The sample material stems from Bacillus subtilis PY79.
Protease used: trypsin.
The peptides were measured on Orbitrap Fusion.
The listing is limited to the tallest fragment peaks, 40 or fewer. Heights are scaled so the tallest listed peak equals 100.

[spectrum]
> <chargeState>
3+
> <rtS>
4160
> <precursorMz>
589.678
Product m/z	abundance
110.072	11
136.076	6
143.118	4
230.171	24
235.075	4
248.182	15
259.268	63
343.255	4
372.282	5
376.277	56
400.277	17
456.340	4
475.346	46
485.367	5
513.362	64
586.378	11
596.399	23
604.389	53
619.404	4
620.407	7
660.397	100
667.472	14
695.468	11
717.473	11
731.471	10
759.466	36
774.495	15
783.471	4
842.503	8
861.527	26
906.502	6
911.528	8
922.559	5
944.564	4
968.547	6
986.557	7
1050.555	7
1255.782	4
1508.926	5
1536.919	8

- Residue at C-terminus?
  Lysine, K.

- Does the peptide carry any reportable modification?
  Yes, specifically a TMT 6/10/11-plex tag on the N-terminus, oxidation on M4, oxidation on M6 and a TMT 6/10/11-plex tag on K12.

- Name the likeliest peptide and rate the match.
    (+229.16)-GLLM(+15.99)VM(+15.99)SGIEVK(+229.16): 0.99

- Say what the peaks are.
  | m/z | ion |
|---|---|
| 230.171 | whole tag |
| 235.075 | internal M(+15.99)S |
| 372.282 | a2 |
| 376.277 | y1 |
| 400.277 | b2 |
| 475.346 | y2 |
| 485.367 | a3 |
| 513.362 | b3 |
| 586.378 | y3-H2O |
| 596.399 | b4-CH4SO |
| 604.389 | y3 |
| 660.397 | b4 |
| 695.468 | b5-CH4SO |
| 717.473 | y4 |
| 731.471 | a5 |
| 759.466 | b5 |
| 774.495 | y5 |
| 842.503 | b6-CH4SO |
| 861.527 | y6 |
| 906.502 | b6 |
| 944.564 | y7-CH4SO |
| 986.557 | b8-CH4SO |
| 1050.555 | b8 |

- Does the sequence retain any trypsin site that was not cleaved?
  None.

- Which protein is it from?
  Probable inactive metalloprotease YmfF (ymfF, O31764), residues 315 to 326.

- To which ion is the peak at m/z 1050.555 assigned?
  At m/z 1050.555 the ion is b8, which denotes the first 8 residues (GLLMVMSG), charge 1+.

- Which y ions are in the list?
  y1, y2, y3, y4, y5 and y6.